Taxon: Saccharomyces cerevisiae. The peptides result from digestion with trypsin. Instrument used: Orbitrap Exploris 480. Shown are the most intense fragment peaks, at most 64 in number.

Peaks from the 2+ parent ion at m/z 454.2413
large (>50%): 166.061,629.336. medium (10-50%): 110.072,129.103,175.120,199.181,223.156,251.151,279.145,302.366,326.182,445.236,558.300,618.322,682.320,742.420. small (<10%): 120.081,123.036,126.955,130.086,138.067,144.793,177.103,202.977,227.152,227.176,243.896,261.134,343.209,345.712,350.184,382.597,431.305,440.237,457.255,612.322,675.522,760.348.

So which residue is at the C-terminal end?
R, arginine.

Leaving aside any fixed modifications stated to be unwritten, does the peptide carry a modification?
Yes, modified as follows: formylation on the N-terminus.

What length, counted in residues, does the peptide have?
8 residues long.

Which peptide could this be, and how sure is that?
(fo)-HIATNPAR, 90%

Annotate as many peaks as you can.
imm. H = 110.07, a1 = 138.07, b1 = 166.06, y1 = 175.12, a2 = 251.15, b2-H2O = 261.13, b2 = 279.15, y3-NH3 = 326.18, y3 = 343.21, b3 = 350.18, precursor-H2O++ = 445.24, y4 = 457.26, y5 = 558.30, y6 = 629.34, y7 = 742.42

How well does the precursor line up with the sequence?
Calculated m/z 454.2409 implies an error of +1.0 ppm.

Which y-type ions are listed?
y1, y3, y4, y5, y6 and y7.

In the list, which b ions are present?
b1, b2 and b3.